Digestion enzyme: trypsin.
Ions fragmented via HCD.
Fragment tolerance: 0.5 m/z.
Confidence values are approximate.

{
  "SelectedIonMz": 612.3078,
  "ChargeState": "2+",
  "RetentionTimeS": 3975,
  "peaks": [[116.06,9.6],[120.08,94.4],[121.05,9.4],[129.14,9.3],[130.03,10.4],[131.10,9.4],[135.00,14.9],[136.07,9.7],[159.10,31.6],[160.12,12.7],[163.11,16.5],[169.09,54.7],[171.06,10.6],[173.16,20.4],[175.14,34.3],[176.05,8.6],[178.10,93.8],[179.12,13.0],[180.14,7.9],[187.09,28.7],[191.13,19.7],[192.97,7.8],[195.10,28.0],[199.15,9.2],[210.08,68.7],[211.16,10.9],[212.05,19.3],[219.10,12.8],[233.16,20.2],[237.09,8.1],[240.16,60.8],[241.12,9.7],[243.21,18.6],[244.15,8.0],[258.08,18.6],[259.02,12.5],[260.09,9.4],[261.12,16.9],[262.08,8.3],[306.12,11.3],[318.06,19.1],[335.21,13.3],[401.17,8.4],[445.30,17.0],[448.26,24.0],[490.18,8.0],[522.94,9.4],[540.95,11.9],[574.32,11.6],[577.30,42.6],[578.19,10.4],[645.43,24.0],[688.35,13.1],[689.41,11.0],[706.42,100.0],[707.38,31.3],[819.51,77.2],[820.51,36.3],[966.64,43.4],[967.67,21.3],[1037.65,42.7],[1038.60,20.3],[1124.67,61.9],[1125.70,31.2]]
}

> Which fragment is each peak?
y1: 175.14
y2: 335.21
y3: 448.26
y4: 577.30
y5: 706.42
y6: 819.51
y7: 966.64
y8: 1037.65
y9: 1124.67
b2: 187.09
b3: 258.08
y5-H2O: 688.35
b2-H2O: 169.09
b3-H2O: 240.16
a2: 159.10
a5: 490.18
Imm-F: 120.08
y4 isotope: 578.19
y5 isotope: 707.38
y6 isotope: 820.51
y7 isotope: 967.67
y8 isotope: 1038.60
y9 isotope: 1125.70

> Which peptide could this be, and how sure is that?
VSAFLEEIC(+57.02)R (0.99)

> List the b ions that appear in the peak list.
b2 and b3.